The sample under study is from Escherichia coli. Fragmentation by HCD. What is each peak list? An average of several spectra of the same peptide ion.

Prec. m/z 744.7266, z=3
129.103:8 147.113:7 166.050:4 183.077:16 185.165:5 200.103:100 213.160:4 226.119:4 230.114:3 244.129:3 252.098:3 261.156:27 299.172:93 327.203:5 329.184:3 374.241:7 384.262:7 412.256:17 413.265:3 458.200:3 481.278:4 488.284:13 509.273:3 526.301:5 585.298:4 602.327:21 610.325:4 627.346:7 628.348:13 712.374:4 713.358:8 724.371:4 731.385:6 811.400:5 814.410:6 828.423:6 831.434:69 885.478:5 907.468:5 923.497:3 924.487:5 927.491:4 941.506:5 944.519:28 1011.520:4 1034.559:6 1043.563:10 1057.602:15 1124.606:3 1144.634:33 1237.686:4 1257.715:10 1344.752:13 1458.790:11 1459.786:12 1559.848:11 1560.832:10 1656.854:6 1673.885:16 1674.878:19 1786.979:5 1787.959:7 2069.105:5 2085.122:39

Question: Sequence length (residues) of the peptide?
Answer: Residue count: 20.

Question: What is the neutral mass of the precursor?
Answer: The m/z less the proton mass (1.00728), all multiplied by 3, is 2231.158 Da.

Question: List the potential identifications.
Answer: M[Oxidation]AQVINTNSLSLITQNNINK
Match probability: 0.99
Alternative assignments: nothing close

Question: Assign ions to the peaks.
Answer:
| m/z | ion |
|---|---|
| 129.103 | y1-H2O+ |
| 147.113 | y1+ |
| 185.165 | int. VI-CO |
| 200.103 | int. AQ |
| 213.160 | int. VI |
| 230.114 | int. TQ |
| 244.129 | y2-NH3+ |
| 261.156 | y2+ |
| 299.172 | int. AQV |
| 327.203 | int. VIN |
| 329.184 | int. INT |
| 374.241 | y3+ |
| 412.256 | int. AQVI |
| 413.265 | int. AQVI M+1 |
| 458.200 | int. TQNN |
| 488.284 | y4+ |
| 585.298 | y5-NH3+ |
| 602.327 | y5+ |
| 713.358 | y6-NH3+ |
| 814.410 | y7-NH3+ |
| 831.434 | y7+ |
| 885.478 | y16-NH3++ |
| 927.491 | y8-NH3+ |
| 944.519 | y8+ |
| 1034.559 | y19-NH3++ |
| 1057.602 | y9+ |
| 1144.634 | y10+ |
| 1257.715 | y11+ |
| 1344.752 | y12+ |
| 1458.790 | y13+ |
| 1459.786 | y13+ M+1 |
| 1559.848 | y14+ |
| 1560.832 | y14+ M+1 |
| 1656.854 | y15-NH3+ |
| 1673.885 | y15+ |
| 1674.878 | y15+ M+1 |
| 1786.979 | y16+ |
| 1787.959 | y16+ M+1 |
| 2085.122 | y19+ |

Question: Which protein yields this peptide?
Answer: Flagellin (fliC, P04949), residues 1 to 20.

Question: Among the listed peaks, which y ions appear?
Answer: y1, y2, y3, y4, y5, y7, y8, y9, y10, y11, y12, y13, y14, y15, y16 and y19.

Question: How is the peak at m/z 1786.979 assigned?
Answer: m/z 1786.979 is y16+: the last 16 residues (INTNSLSLITQNNINK), charge 1+.